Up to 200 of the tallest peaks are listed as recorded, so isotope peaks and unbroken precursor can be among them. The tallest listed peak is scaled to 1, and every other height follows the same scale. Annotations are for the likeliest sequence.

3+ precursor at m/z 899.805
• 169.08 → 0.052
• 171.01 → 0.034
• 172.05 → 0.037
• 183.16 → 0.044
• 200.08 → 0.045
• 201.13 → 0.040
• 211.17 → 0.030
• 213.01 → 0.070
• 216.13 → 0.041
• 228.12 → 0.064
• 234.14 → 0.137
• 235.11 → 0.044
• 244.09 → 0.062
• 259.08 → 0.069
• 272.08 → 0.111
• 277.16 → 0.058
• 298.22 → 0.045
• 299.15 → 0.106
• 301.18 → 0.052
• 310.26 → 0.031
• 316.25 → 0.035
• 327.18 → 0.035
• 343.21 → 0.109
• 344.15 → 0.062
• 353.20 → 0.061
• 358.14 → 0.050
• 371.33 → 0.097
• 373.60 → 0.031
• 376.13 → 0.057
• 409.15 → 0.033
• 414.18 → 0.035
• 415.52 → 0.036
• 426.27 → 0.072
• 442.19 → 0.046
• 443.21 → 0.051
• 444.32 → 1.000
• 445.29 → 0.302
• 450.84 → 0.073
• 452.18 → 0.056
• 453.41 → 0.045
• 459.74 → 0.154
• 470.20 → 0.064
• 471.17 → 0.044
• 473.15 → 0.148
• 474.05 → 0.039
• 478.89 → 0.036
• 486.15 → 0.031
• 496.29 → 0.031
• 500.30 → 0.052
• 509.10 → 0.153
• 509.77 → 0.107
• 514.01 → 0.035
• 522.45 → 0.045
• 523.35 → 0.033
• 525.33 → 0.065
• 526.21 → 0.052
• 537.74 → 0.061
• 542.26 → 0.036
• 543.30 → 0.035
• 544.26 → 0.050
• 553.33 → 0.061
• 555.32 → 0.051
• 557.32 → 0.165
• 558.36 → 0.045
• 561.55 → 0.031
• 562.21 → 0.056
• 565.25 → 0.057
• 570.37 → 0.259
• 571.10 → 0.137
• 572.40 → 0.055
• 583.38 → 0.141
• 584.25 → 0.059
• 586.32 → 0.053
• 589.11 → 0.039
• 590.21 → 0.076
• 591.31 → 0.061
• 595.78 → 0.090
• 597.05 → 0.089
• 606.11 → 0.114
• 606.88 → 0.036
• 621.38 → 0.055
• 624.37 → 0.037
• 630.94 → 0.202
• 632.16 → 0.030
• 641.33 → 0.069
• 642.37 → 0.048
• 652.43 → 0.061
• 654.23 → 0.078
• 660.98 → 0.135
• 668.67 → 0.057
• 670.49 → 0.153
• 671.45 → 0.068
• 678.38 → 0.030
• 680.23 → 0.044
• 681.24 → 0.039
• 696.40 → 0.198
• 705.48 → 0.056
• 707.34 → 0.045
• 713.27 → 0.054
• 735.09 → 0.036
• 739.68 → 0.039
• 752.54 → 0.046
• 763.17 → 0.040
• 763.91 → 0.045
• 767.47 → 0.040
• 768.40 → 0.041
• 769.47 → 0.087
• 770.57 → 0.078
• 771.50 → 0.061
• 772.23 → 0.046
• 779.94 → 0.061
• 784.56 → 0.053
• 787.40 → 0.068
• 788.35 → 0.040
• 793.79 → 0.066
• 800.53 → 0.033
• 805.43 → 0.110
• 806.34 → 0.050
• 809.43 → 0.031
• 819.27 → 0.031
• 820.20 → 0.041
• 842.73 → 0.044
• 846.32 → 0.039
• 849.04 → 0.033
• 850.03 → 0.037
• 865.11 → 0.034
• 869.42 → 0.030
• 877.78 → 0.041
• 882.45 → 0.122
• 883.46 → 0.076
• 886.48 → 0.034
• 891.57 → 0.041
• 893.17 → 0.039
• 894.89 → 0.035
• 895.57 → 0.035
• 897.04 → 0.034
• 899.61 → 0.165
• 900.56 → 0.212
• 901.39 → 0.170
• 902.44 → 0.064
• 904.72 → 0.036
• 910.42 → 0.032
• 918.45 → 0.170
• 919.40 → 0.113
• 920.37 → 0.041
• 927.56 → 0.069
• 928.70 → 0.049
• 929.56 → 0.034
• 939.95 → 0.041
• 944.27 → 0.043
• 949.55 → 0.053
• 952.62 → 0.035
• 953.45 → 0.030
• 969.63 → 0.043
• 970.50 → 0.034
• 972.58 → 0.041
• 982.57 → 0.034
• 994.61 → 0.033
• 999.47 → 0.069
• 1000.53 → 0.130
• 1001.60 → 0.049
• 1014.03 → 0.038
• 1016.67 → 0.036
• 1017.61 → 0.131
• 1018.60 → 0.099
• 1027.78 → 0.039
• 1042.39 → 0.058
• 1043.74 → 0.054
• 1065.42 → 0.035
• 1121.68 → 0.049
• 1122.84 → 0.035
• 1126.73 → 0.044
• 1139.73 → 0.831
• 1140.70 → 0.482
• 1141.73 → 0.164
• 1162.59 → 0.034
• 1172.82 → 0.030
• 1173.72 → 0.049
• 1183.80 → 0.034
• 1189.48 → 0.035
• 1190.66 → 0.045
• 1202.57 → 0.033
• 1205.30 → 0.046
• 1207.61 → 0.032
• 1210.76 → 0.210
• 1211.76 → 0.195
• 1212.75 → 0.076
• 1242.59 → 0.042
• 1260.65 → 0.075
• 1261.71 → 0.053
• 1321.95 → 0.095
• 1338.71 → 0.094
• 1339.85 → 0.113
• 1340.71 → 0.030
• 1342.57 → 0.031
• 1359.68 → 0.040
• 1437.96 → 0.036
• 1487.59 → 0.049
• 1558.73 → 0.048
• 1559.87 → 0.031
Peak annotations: [(234.14, "y2"), (444.32, "y4"), (557.32, "y5"), (670.49, "y6"), (769.47, "y7"), (927.56, "y9"), (1139.73, "y11"), (570.37, "y11^2"), (1210.76, "y12"), (606.11, "y12^2"), (1338.71, "y13"), (1437.96, "y14"), (277.16, "b2"), (376.13, "b3"), (590.21, "b5"), (805.43, "b7"), (918.45, "b8"), (459.74, "b8^2"), (1017.61, "b9"), (1260.65, "b12"), (630.94, "b12^2"), (1359.68, "b13"), (1558.73, "b15"), (660.98, "y13-18^2"), (473.15, "b4-18"), (1000.53, "b9-17"), (445.29, "y4 M+1"), (474.05, "b4-18 M+1"), (558.36, "y5 M+1"), (671.45, "y6 M+1"), (806.34, "b7 M+1"), (919.40, "b8 M+1"), (928.70, "y9 M+1"), (1001.60, "b9-17 M+1"), (1018.60, "b9 M+1"), (1140.70, "y11 M+1"), (1211.76, "y12 M+1"), (1261.71, "b12 M+1"), (1559.87, "b15 M+1")]
Proposed peptide: EM(+15.99)VDVNTIVGDAVQAPDGTVIIPISK
Estimated probability: 99%
Modified residues: oxidation on M2 | Formula: C117H197N29O41S | Intensity explained: 41% | Cleavages seen: 16 of 25 | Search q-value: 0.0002 | Organism: Ruminiclostridium cellulolyticum | Precursor neutral mass: 2696.393 Da | Order taken from the database: E1-M2, D4-V5, N6-T7, G10-A12, P16-D17, G18-T19, P23-I24, S25-K26

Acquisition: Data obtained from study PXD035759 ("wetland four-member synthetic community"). Experimental condition: organism: Ruminiclostridium cellulolyticum + Desulfovibrio vulgaris + Methanospirillum hungatei + Methanosaeta concilii; strain: H10 + Hildenborough + JF-1 + GP6; material: cells (quad-culture cell pellet); medium: modified VM medium with 10 g/L cellulose. The proteins were cleaved with trypsin. Run on LTQ Orbitrap Elite, fragmented with HCD. Expect fragment mass errors of up to 0.5 m/z.